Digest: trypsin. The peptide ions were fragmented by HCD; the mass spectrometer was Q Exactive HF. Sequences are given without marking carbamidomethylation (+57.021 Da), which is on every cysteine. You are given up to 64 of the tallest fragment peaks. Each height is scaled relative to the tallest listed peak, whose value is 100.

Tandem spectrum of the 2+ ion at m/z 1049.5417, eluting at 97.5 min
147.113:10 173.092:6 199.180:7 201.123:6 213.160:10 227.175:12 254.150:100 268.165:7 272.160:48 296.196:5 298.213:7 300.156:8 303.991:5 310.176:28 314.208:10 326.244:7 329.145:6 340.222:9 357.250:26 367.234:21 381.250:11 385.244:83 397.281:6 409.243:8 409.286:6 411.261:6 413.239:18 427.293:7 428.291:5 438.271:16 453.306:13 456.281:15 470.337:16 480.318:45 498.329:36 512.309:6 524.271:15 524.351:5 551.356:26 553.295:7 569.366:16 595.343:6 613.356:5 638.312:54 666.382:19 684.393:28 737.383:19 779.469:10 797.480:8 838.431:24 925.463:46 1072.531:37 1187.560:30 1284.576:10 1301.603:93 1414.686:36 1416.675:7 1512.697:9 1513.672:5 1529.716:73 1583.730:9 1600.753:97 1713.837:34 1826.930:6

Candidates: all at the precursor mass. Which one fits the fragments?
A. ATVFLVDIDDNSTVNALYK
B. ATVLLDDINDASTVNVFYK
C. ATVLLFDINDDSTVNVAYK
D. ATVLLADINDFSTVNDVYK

Best fit: D

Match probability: 99%
Fragment matches: {"147.113": "y1", "173.092": "b2", "199.180": "int LL-CO", "201.123": "int TV", "213.160": "int VL", "227.175": "int LL", "254.150": "b3-H2O", "272.160": "b3", "296.196": "int TVL-H2O", "298.213": "int LLA", "300.156": "int LAD", "310.176": "y2", "314.208": "int TVL", "326.244": "int VLL", "329.145": "int VND", "357.250": "a4", "367.234": "b4-H2O", "385.244": "b4", "397.281": "int VLLA", "409.243": "y3", "413.239": "int LLAD", "427.293": "int TVLL", "470.337": "a5", "480.318": "b5-H2O", "498.329": "b5", "524.271": "y4", "551.356": "b6-H2O", "569.366": "b6", "638.312": "y5", "666.382": "b7-H2O", "684.393": "b7", "737.383": "y6", "779.469": "b8-H2O", "797.480": "b8", "838.431": "y7", "925.463": "y8", "1072.531": "y9", "1187.560": "y10", "1284.576": "y11-NH3", "1301.603": "y11", "1414.686": "y12", "1512.697": "y13-NH3", "1529.716": "y13", "1583.730": "y14-NH3", "1600.753": "y14", "1713.837": "y15", "1826.930": "y16"}